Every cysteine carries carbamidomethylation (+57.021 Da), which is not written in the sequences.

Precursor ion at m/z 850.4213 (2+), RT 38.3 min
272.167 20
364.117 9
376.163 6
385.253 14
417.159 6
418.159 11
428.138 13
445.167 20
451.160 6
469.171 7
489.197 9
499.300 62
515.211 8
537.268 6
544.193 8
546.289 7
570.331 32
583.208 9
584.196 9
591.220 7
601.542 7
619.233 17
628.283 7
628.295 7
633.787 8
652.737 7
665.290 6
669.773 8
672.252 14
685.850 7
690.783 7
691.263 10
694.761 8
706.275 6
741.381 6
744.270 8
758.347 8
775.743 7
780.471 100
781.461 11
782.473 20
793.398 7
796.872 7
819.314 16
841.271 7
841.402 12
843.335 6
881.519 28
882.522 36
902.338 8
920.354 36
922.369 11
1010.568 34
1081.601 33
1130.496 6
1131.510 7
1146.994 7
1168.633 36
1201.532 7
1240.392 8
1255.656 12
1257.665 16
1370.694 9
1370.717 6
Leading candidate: GGSQDSSAETPLAGGLPR, 99%
Modified residues: none
Chemical formula: C69H114N22O28
Monoisotopic mass: 1698.8173 Da
Precursor error: +6.3 ppm
Intensity explained: 61%
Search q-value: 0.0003
Taxon: Homo sapiens
Measured neutral mass: 1698.828 Da
Cleavage: one end was not made by the enzyme
Assigned peaks:
y8 780.471
y5 499.300
b10 920.354
y12 1168.633
y10 1010.568
y11 1081.601
y6 570.331
y9 881.519
y2 272.167
b5 445.167
b7 619.233
b9 819.314
y3 385.253
b8-H2O 672.252
b5-NH3 428.138
prec-H2O^2 841.402
y13 1255.656
int(SQDS) 418.159
y14 1370.694
b10-H2O 902.338
y14^2 685.850
y16^2 793.398
b13 1201.532
b12 1130.496

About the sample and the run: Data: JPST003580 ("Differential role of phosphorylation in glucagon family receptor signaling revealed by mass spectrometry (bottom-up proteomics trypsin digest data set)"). The sample was taken from Homo sapiens. Recorded for this sample: strain: FreeStyle 293-F; material: cells; treatment: vehicle (DMSO); time: 10 min. Protease used: trypsin.